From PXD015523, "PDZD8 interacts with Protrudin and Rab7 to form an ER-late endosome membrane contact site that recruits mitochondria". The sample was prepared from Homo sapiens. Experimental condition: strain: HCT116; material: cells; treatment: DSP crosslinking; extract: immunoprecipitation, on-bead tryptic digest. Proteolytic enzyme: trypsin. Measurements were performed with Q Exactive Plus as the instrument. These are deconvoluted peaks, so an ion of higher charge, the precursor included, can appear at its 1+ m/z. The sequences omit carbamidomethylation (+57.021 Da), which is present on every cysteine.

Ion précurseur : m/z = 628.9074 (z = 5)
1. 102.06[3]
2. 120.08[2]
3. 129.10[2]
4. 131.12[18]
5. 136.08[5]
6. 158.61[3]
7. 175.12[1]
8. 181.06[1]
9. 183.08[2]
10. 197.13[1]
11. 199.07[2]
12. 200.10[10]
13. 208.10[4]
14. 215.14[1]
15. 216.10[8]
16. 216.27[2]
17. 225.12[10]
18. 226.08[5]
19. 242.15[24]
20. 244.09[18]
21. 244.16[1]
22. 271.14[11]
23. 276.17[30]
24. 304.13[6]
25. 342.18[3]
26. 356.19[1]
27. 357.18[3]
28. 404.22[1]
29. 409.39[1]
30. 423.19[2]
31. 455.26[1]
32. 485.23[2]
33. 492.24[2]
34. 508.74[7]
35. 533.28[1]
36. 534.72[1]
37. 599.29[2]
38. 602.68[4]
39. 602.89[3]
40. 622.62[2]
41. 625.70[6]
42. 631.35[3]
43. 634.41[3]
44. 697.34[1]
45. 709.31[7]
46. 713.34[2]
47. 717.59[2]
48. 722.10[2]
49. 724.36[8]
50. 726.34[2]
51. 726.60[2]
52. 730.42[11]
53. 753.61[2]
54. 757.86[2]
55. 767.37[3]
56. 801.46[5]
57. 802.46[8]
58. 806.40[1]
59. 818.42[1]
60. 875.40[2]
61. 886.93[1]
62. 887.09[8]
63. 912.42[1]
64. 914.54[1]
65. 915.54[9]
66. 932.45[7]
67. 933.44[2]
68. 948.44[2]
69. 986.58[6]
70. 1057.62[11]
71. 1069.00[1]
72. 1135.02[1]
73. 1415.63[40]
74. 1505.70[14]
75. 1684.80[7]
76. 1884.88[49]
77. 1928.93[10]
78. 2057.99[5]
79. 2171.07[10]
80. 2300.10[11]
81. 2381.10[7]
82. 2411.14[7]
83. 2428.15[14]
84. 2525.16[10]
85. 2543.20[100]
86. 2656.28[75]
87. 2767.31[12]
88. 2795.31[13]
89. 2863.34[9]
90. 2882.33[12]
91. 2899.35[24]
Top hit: LQNEIDQELEHNNSLVREEKETTDTR [90%]
Bonds covered: 12 of 25; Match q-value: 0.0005; Order taken from the database: L1-Q2, H11-T22, T23-D24
Peaks accounted for: {"102.06": "imm E", "175.12": "y1", "216.10": "internal NE-28", "225.12": "b2-17", "226.08": "internal NE-18", "242.15": "b2", "244.09": "internal NE", "276.17": "y2", "356.19": "b3", "357.18": "internal NEI", "485.23": "b4", "492.24": "y4", "713.34": "b6", "724.36": "y18^3", "767.37": "y19^3", "1505.70": "y25-17^2", "1928.93": "y16", "2057.99": "y17", "2171.07": "y18", "2300.10": "y19", "2411.14": "y20-17", "2428.15": "y20", "2525.16": "y21-18", "2543.20": "y21", "2656.28": "y22", "2767.31": "y23-18", "2882.33": "y24-17", "2899.35": "y24"}